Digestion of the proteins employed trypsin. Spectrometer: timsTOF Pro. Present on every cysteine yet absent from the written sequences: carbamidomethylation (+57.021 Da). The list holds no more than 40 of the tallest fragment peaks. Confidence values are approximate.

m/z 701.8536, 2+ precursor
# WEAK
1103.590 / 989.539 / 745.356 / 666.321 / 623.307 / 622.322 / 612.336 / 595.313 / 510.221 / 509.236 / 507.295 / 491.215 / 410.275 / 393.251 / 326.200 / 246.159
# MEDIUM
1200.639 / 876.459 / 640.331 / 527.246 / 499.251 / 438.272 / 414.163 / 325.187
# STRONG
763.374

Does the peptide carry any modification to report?
None to report.

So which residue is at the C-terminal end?
It is arginine (R).

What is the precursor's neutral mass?
1401.693 Da, where the mass equals 2 times (m/z − 1.00728).

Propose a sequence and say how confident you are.
  DSPNLIPSAFDAR, probability 0.99

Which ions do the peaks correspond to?
y2 at 246.159, internal PNL at 325.187, b4 at 414.163, internal PNLI at 438.272, a5 at 499.251, b5-H2O at 509.236, b5-NH3 at 510.221, b5 at 527.246, a6 at 612.336, b6-H2O at 622.322, b6-NH3 at 623.307, b6 at 640.331, y6 at 666.321, y7 at 763.374, y8 at 876.459, y9 at 989.539, y10 at 1103.590, y11 at 1200.639

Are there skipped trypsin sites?
Count: 0.

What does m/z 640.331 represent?
m/z 640.331: b6, the first 6 residues (DSPNLI), charge 1+.

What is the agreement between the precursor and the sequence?
Theoretical m/z 701.8517; mass error +2.7 ppm.